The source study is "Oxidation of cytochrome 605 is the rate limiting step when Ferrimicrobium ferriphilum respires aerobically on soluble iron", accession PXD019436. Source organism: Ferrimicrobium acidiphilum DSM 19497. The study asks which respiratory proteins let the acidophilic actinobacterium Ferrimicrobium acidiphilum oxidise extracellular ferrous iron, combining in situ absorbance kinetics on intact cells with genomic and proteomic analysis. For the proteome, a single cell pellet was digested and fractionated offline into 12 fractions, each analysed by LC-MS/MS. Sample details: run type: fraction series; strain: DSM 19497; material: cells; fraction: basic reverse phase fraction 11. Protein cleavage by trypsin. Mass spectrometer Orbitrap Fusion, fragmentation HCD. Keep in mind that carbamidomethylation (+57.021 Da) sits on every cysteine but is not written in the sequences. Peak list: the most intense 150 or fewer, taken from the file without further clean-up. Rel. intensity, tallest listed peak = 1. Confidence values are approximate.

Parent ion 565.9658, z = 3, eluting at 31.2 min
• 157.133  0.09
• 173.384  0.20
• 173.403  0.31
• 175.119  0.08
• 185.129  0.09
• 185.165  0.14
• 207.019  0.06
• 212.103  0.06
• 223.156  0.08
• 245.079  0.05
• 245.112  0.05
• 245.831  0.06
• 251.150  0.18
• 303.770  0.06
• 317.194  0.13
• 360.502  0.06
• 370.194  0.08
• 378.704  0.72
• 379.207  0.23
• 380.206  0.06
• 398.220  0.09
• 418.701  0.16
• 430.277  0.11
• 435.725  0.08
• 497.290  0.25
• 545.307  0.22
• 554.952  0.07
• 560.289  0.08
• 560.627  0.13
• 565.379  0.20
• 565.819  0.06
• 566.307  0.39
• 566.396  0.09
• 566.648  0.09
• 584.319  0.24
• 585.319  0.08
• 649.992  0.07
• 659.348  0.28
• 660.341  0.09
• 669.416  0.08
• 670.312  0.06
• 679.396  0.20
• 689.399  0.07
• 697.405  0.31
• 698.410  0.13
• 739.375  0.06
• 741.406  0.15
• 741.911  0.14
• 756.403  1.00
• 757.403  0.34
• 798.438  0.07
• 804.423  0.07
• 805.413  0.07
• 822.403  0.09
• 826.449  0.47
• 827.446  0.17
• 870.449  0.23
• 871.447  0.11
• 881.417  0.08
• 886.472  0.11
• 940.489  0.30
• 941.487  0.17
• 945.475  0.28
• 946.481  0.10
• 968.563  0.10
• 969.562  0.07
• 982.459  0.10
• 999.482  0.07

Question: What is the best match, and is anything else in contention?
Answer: HLFVSLENPNDLAAR, 99%

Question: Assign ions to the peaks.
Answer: y1 = 175.119 | y3 = 317.194 | y4 = 430.277 | y5 = 545.307 | y6 = 659.348 | y7 = 756.403 | y7++ = 378.704 | y8 = 870.449 | y8++ = 435.725 | y9 = 999.482 | b2 = 251.150 | b3 = 398.220 | b4 = 497.290 | b5 = 584.319 | b6 = 697.405 | b7 = 826.449 | b8 = 940.489 | y7-NH3 = 739.375 | y7-NH3++ = 370.194 | y9-NH3 = 982.459 | b3-H2O = 380.206 | b6-H2O = 679.396 | a2 = 223.156 | parent-NH3+++ = 560.289 | LA-CO internal = 157.133 | LA internal = 185.129 | NP internal = 212.103 | y7++ isotope = 379.207 | parent-NH3+++ isotope = 560.627 | b5 isotope = 585.319 | b6 isotope = 698.410 | y7 isotope = 757.403 | b7 isotope = 827.446 | y8 isotope = 871.447 | b8 isotope = 941.487

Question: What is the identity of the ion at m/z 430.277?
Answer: m/z 430.277 corresponds to y4, i.e. the last 4 residues (LAAR), charge 1+.

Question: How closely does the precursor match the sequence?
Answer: From the calculated m/z, 565.9653, an error of +0.9 ppm follows.